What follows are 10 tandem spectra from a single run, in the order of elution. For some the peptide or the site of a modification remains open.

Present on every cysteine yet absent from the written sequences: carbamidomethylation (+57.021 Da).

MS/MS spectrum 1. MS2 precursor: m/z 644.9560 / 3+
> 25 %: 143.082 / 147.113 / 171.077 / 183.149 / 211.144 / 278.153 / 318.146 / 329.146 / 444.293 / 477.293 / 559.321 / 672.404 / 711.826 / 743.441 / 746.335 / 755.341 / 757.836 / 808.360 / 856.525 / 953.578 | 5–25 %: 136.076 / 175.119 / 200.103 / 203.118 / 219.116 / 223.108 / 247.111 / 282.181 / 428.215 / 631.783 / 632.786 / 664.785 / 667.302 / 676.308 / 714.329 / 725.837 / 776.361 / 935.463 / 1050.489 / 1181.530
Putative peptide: [Delta:H(2)C(2)]-SGFTSVM[Oxidation]MDGSLREDMK (leaning, 80%)
Identified fragments:
147.11  y1
278.15  y2
935.46  y8
1050.49  y9
1181.53  y10
664.79  y11 2+
757.84  y13 2+
808.36  y14 2+
171.08  b2
318.15  b3
632.79  y11-CH4SO 2+
725.84  y13-CH4SO 2+
776.36  y14-CH4SO 2+
143.08  a2

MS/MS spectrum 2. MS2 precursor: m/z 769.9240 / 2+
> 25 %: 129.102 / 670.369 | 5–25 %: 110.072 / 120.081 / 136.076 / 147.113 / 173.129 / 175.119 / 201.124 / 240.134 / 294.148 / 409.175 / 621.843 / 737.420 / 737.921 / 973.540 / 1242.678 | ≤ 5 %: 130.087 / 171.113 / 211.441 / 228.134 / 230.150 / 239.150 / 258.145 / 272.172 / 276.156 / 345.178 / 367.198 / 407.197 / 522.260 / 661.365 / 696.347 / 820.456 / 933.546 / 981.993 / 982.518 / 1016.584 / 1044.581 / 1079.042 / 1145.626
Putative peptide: KQEGISFLLIDM[Oxidation]K with an M+1 precursor (leaning, 80%)
Identified fragments:
147.11  y1
294.15  y2
409.18  y3
522.26  y4
1016.58  b9
129.10  y1-H2O
130.09  y1-NH3
230.15  y2-CH4SO
345.18  y3-CH4SO
239.15  b2-H2O
240.13  b2-NH3
737.42  parent-CH4SO 2+
120.08  imm(F)
737.92  parent-CH4SO 2+ iso1

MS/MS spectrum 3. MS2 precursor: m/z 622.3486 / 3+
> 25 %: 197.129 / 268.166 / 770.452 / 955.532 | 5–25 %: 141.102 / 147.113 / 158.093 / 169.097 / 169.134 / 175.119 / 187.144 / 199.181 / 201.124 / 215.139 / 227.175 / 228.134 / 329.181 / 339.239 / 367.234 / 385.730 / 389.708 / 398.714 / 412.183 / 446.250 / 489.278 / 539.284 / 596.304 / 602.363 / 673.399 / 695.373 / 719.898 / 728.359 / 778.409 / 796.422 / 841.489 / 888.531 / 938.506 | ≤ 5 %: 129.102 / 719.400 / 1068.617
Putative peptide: DLPVALAVSLHASNDALR with an M+3 precursor (tentative, 50%) or TLGGSSAINGLIYVRGQR with an M+3 precursor (doubtful, 10%)
The fragments do not clearly separate these candidates.
Identified fragments (first sequence):
175.12  y1
719.40  y14 2+
158.09  y1-NH3
728.36  y7-H2O
201.12  a2
719.90  y14 2+ iso1

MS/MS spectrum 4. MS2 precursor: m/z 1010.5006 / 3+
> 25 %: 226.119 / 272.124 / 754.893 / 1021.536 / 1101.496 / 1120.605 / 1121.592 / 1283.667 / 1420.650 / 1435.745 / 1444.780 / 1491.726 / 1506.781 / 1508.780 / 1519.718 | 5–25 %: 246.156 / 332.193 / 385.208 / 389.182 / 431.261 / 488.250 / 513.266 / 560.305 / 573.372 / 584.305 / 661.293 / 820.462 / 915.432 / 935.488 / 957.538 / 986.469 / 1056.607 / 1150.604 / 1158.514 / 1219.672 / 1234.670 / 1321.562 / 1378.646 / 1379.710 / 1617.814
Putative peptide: GRSEWLADAN[Deamidated]GYVVPQYVSDM[Oxidation]VTLIAR with an M+2 precursor (fairly confident, 90%)
Identified fragments:
246.16  y2
573.37  y5
1021.54  y9
1120.61  y10
1283.67  y11
1508.78  y13
754.89  y13 2+
935.49  y16 2+
915.43  b8
986.47  b9
1101.50  b10
1158.51  b11
661.29  b12 2+
1420.65  b13
1519.72  b14
957.54  y9-CH4SO
1056.61  y10-CH4SO
1219.67  y11-CH4SO
1444.78  y13-CH4SO
1491.73  a14
226.12  PQ internal
389.18  PQY internal
488.25  VPQY internal

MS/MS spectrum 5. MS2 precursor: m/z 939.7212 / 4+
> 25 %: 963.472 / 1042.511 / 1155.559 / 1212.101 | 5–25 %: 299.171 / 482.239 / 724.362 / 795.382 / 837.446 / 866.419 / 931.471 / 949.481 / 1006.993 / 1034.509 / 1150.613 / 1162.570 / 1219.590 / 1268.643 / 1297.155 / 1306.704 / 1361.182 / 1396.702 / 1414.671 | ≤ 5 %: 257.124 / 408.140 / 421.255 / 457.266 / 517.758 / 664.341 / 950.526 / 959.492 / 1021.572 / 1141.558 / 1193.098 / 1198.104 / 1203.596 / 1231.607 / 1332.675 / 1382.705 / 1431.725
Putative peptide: ALEESLREEELDDRLVDAPEILGQAPAMQDVFR with an M+1 precursor (fairly confident, 90%)
Identified fragments:
421.26  y3
664.34  y5
795.38  y6
866.42  y7
963.47  y8
482.24  y8 2+
1034.51  y9
517.76  y9 2+
1162.57  y10
1219.59  y11
1332.68  y12
1414.67  b12
949.48  b16 2+
1006.99  b17 2+
1042.51  b18 2+
1155.56  b20 2+
1212.10  b21 2+
1268.64  b22 2+
1297.16  b23 2+
1361.18  b24 2+
1396.70  b25 2+
931.47  b25 3+
1203.60  b21-NH3 2+
257.12  GQA internal
299.17  LGQ internal

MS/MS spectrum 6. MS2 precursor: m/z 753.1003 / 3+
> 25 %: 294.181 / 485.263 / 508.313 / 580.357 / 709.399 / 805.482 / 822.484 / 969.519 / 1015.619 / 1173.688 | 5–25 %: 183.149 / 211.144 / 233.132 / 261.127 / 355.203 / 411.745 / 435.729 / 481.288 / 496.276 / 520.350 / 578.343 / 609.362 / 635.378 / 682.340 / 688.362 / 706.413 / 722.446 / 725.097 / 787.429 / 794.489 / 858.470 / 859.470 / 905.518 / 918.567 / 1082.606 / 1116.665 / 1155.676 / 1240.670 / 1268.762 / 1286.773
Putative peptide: GRVPAVEIM[Oxidation]IGTPLVADLIFK with an M+2 precursor (confident, 99%)
Identified fragments:
294.18  y2
520.35  y4
635.38  y5
706.41  y6
805.48  y7
918.57  y8
1015.62  y9
508.31  y9 2+
1116.67  y10
1173.69  y11
1286.77  y12
481.29  b5
580.36  b6
709.40  b7
355.20  b7 2+
822.48  b8
411.75  b8 2+
969.52  b9
485.26  b9 2+
1082.61  b10
1240.67  b12
1155.68  y11-H2O
578.34  y11-H2O 2+
1268.76  y12-H2O
905.52  b9-CH4SO
859.47  b17-H2O 2+
794.49  a8
183.15  PL-CO internal
211.14  PL internal
233.13  IM[Oxidation]-CO internal
261.13  IM[Oxidation] internal
496.28  PLVAD internal
609.36  PLVADL internal

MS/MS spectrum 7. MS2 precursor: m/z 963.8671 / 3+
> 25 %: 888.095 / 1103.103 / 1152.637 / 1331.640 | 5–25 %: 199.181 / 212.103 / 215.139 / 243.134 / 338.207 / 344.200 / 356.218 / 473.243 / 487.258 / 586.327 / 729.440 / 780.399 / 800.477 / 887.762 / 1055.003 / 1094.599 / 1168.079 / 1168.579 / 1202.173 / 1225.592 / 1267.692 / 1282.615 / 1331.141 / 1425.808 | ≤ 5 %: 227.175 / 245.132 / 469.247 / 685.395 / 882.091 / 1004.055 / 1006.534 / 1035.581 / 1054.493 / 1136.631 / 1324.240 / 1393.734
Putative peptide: EIIMVVPTPGGVRN[Deamidated]ELVLAAAQIAGVDR (leaning, 75%)
Identified fragments:
1425.81  y14
1004.06  y20 2+
1103.10  y22 2+
1152.64  y23 2+
1202.17  y24 2+
1267.69  y25 2+
1324.24  y26 2+
243.13  b2
356.22  b3
487.26  b4
586.33  b5
685.40  b6
1094.60  b11
338.21  b3-H2O
469.25  b4-H2O
215.14  a2
199.18  II-CO internal
212.10  PGG internal
227.18  II internal
245.13  IM internal
344.20  IMV internal

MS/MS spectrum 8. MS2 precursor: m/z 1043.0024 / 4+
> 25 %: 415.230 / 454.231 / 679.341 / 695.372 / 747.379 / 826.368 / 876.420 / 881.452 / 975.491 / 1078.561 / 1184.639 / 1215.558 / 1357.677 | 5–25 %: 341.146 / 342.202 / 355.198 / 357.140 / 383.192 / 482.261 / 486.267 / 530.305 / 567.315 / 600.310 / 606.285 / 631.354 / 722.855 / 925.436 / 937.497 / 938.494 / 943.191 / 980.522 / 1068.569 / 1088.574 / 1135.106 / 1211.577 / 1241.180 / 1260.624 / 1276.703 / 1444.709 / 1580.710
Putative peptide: NPELLQWVSLATLREN[Deamidated]SSFEEDYSPGDLVEFNAPGGGK with an M+2 precursor (fairly confident, 85%)
Identified fragments:
415.23  y5
486.27  y6
600.31  y7
747.38  y8
876.42  y9
975.49  y10
1088.57  y11
1260.62  y13
1357.68  y14
679.34  y14 2+
1444.71  y15
722.86  y15 2+
341.15  b3
454.23  b4
567.32  b5
695.37  b6
881.45  b7
980.52  b8
342.20  LVE internal
357.14  SPGD internal
383.19  PGDL internal
482.26  PGDLV internal

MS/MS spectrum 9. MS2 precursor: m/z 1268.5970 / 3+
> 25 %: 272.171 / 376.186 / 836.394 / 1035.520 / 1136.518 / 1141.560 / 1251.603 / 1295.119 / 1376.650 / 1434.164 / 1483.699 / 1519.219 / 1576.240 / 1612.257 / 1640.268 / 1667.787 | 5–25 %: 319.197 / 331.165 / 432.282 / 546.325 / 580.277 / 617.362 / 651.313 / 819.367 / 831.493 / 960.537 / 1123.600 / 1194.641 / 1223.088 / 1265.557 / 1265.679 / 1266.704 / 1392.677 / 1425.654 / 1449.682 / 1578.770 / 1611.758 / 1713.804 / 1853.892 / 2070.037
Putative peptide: DLFFGANAVDYSGYPDCRPEYVAAYETLANLATK with an M+2 precursor (confident, 99%)
Identified fragments:
319.20  y3
432.28  y4
546.33  y5
617.36  y6
831.49  y8
960.54  y9
1123.60  y10
1194.64  y11
1265.68  y12
2070.04  y18
1035.52  y18 2+
1141.56  y20 2+
1223.09  y21 2+
1251.60  y22 2+
1295.12  y23 2+
1376.65  y24 2+
1434.16  y25 2+
1483.70  y26 2+
1519.22  y27 2+
1576.24  y28 2+
1611.76  y29 2+
1640.27  y30 2+
1713.80  y31 2+
376.19  b3
580.28  b5
651.31  b6
836.39  b8
1425.65  y25-NH3 2+
819.37  b8-NH3
1612.26  y29 2+ iso1

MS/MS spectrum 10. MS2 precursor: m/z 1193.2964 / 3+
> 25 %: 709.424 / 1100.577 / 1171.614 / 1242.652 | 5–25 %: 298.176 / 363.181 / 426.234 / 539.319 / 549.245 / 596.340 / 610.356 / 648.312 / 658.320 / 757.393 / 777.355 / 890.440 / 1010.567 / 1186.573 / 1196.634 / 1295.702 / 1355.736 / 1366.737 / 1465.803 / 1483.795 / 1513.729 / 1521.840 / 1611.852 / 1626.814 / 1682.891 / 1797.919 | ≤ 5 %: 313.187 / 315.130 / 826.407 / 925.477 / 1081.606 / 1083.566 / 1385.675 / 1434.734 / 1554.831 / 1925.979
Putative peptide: AVPVTQLPGFAEGVVSVQDAGAQLAAPLLEVADGMR with an M+1 precursor (confident, 99%)
Identified fragments:
363.18  y3
549.25  y5
648.31  y6
777.36  y7
890.44  y8
1100.58  y10
1171.61  y11
1242.65  y12
1355.74  y13
1483.80  y14
1554.83  y15
1611.85  y16
1682.89  y17
1797.92  y18
1925.98  y19
1434.73  y29 2+
596.34  b6
709.42  b7
1010.57  b10
1081.61  b11
1366.74  b14
1465.80  b15
298.18  PVT internal
313.19  AQL internal
315.13  QDA internal
426.23  PVTQ internal
539.32  PVTQL internal

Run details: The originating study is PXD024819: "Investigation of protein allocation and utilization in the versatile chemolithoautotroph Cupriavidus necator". The sample comes from Cupriavidus necator H16. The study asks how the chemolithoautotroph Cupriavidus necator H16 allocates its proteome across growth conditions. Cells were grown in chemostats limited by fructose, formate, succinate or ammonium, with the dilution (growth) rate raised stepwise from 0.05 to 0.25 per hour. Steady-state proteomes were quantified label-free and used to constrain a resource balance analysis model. Conditions of this sample: strain: H16 (DSM 428); genome: GCA_000009285.2; material: whole cells; setting: chemostat steady state; medium: minimal medium, ammonium limitation (fructose carbon source); dilution rate: 0.25 per hour. The proteins had been digested by trypsin. Recorded with HCD fragmentation (instrument: Q Exactive HF).